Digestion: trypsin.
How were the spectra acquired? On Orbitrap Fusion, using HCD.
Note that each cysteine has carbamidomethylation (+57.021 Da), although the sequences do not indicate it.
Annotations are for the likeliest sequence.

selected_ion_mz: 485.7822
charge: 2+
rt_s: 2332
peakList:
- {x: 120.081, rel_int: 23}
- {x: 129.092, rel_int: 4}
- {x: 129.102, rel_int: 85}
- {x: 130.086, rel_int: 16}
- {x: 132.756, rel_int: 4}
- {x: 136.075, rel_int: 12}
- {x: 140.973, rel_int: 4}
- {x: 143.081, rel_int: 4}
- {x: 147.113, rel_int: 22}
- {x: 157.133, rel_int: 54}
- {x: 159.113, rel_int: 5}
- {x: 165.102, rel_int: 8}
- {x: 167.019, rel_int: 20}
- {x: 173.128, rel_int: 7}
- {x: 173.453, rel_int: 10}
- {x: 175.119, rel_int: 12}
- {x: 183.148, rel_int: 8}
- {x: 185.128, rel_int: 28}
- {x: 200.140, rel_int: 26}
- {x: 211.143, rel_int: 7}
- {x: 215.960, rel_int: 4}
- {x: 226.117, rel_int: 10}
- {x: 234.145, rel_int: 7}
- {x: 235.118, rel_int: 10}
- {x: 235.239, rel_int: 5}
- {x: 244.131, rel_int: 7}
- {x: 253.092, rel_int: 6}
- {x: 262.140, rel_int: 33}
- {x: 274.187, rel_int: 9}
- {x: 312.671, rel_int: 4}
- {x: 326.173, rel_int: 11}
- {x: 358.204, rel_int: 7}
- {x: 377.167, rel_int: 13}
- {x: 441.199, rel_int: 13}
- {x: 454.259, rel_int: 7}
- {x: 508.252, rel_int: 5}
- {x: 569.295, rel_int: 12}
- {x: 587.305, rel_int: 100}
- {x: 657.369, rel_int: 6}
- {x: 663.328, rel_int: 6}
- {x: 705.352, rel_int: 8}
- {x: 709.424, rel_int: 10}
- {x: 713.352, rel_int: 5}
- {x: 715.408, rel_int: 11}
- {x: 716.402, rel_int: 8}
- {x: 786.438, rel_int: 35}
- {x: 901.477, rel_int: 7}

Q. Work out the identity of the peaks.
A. 147.11 y1, 262.14 y2, 377.17 y3, 587.31 y5, 358.20 y6 2+, 786.44 y7, 185.13 b2, 709.42 b7, 129.10 y1-H2O, 130.09 y1-NH3, 244.13 y2-H2O, 569.30 y5-H2O, 157.13 a2, 183.15 int PL-CO, 200.14 int AK, 211.14 int PL, 326.17 int PLD, 441.20 int PLDD

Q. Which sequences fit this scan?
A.
1. ALAKPLDDK | 99%